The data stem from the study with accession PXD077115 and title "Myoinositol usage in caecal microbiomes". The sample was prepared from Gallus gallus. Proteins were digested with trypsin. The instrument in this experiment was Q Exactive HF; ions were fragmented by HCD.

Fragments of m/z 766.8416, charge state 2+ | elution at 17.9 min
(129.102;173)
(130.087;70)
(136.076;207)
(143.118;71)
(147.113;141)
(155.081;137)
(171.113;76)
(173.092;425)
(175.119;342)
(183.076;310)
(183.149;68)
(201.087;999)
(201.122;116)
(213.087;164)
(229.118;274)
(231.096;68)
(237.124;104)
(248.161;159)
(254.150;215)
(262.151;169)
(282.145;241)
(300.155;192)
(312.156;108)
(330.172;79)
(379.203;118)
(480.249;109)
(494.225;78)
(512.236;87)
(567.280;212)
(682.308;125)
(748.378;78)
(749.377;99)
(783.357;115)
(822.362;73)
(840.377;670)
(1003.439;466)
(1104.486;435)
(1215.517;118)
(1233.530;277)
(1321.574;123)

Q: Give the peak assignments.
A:
y1	147.113
y2	248.161
y3	379.203
y4	480.249
y5	567.280
y6	682.308
y7	783.357
y8	840.377
y9	1003.439
y10	1104.486
y11	1233.530
b2	201.087
b3	300.155
y1-H2O	129.102
y1-NH3	130.087
y8-H2O	822.362
y11-H2O	1215.517
b2-H2O	183.076
b3-H2O	282.145
b5-H2O	512.236
a2	173.092
AV-CO internal	143.118
AV internal	171.113
VE-CO internal	201.122
ET-H2O internal	213.087
VE internal	229.118
ET internal	231.096
Imm-Y	136.076

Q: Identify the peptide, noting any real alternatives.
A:
#1 EAVETYGTDSTMTK (confidence 99%)

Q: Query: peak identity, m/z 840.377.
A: m/z 840.377 is due to y8, that is, the last 8 residues (GTDSTMTK), charge 1+.